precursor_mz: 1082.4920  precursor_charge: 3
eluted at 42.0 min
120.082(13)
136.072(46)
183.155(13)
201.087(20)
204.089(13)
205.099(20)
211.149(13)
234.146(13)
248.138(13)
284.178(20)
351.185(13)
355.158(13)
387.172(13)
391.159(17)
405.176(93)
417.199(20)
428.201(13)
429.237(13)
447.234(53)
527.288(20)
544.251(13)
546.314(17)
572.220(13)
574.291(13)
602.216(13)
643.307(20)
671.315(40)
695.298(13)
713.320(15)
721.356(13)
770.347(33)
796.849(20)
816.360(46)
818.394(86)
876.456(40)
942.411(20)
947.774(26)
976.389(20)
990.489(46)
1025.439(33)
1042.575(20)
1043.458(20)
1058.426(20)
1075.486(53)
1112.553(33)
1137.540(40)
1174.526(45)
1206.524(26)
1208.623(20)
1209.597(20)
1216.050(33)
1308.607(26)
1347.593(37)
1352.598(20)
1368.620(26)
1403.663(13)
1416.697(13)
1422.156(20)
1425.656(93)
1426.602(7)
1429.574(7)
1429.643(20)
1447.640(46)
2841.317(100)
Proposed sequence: FGAEPQWC[Carbamidomethyl]VVGDTYPLGC[Carbamidomethyl]AFDESIVYHK - very strong
Modifications: carbamidomethylation on C8 and carbamidomethylation on C18; Formula: C148H209N35O44S2; Precursor mass error: -2.8 ppm; Explained intensity: 54%; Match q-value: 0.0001; Neutral mass: 3244.454 Da
Annotation: y24 = 2841.317, y12 = 1425.656, b4 = 405.176, y14 2+ = 818.394, b9 = 1075.486, y3 = 447.234, b7 = 816.360, y8 = 990.489, b13 = 1447.640, b10 = 1174.526, y9 = 1137.540, y22 2+ = 1308.607, y11 = 1368.620, internal-AE = 201.087, b2 = 205.099, b8 = 976.389, b9-NH3 = 1058.426, b13-H2O = 1429.643, y4 = 546.314, y12 2+ = 713.320, F immonium = 120.082, a3 = 248.138, internal-EPQ = 355.158, b4-H2O = 387.172, y7-H2O 2+ = 429.237

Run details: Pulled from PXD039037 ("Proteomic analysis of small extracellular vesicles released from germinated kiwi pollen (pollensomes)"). Organism of origin: Actinidia chinensis. Protease: trypsin. Note that the instrument was TripleTOF 6600.